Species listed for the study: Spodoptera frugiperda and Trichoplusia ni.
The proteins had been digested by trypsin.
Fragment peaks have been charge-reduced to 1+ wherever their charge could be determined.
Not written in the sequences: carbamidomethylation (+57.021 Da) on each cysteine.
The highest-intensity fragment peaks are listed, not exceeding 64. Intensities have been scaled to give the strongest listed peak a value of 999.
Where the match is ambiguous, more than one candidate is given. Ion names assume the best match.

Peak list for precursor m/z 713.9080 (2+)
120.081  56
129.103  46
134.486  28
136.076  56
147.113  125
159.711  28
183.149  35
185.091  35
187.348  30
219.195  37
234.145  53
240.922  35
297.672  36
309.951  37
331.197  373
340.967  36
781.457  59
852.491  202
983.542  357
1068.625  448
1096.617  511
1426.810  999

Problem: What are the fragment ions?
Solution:
147.113 → y1 +K
234.145 → y2 +S
331.197 → y3 +P
781.457 → b7
852.491 → b8 +A
983.542 → b9 +M
1096.617 → b10 +L
129.103 → y1-18
1068.625 → a10
1426.810 → precursor
185.091 → int. PS

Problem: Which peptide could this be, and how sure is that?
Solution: RLETPLAAMLPSK
Certainty: 0.99
Not ruled out: none close

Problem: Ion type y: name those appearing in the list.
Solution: y1, y2 and y3.